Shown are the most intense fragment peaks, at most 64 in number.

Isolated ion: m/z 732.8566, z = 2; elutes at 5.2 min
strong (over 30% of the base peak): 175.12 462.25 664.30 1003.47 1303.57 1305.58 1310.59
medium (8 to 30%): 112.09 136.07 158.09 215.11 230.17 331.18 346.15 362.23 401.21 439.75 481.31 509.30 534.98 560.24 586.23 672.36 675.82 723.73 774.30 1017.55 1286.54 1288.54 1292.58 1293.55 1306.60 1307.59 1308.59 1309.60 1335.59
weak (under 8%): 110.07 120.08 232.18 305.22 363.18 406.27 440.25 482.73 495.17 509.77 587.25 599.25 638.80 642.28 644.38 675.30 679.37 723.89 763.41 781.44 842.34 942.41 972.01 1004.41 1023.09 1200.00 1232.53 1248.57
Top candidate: [+304.2071]-GFYESDVMGR
How sure: 0.99
PTMs: a TMTpro tag on the N-terminus; Formula: C58[13C]7H98N14[15N]2O20S; From protein: Alpha-2-macroglobulin (A2M, P01023); Position in protein: 706-715; Taxon: Homo sapiens; Specificity: one end was not made by the enzyme; Order not shown by the fragments: S5-D6, M8-G9
Peak annotations:
m/z 175.12: y1 +R
m/z 363.18: y3 +MG
m/z 462.25: y4 +V
m/z 664.30: y6 +SD
m/z 362.23: b1 +[+304.2071]-G
m/z 509.30: b2 +F
m/z 672.36: b3 +Y
m/z 1003.47: b6 +ESD
m/z 158.09: y1-NH3
m/z 215.11: y2-NH3
m/z 346.15: y3-NH3
m/z 560.24: y5-NH3
m/z 481.31: a2
m/z 644.38: a3
m/z 495.17: internal-YESD
m/z 112.09: imm R-NH3
m/z 120.08: imm F
m/z 136.07: imm Y

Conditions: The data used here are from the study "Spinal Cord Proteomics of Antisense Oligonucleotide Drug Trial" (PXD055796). The sample was sourced from Homo sapiens. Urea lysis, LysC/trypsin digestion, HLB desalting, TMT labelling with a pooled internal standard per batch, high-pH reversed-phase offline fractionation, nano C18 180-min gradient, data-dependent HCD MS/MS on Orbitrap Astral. The sample: run type: fraction series; material: spinal cord tissue; extract: high-pH reversed-phase peptide fraction; fraction: 62. Proteolysis was carried out with trypsin. Instrument: Orbitrap Astral (fragmentation by HCD).